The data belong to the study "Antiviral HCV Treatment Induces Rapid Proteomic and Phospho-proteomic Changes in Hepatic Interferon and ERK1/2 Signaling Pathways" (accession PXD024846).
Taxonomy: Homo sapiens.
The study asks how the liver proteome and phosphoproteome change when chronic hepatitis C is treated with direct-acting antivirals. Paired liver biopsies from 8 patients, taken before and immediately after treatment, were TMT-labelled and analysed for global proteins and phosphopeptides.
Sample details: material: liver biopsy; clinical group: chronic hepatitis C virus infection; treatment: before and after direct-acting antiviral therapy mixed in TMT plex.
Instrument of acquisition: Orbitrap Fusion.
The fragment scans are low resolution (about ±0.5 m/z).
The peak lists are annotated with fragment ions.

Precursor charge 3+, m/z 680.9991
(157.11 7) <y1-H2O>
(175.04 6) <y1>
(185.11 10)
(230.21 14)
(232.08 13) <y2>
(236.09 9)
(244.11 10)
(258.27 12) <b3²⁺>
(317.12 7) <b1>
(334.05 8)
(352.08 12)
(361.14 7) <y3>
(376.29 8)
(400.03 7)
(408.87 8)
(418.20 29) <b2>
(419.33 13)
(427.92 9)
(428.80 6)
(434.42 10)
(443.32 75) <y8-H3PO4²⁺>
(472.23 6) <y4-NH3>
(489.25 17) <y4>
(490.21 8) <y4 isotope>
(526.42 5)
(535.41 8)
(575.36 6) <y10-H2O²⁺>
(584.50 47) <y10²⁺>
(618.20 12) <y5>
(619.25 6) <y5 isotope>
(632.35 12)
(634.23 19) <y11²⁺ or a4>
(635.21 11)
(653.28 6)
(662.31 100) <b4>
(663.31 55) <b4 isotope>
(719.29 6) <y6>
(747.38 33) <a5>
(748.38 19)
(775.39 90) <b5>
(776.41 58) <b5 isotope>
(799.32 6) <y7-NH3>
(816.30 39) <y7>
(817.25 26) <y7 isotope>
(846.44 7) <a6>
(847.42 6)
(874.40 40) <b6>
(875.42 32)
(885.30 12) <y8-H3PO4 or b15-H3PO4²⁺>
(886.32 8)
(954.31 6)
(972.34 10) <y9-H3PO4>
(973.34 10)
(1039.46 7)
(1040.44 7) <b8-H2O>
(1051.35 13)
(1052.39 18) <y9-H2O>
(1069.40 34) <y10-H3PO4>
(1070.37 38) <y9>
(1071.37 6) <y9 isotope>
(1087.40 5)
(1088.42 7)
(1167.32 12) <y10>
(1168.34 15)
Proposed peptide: (+229.16)-STPFIVPSS(+79.97)PTEQEGR
Match confidence: 0.95
Monoisotopic mass: 2039.9768 Da
Matched intensity: 75%
Taxon: Homo sapiens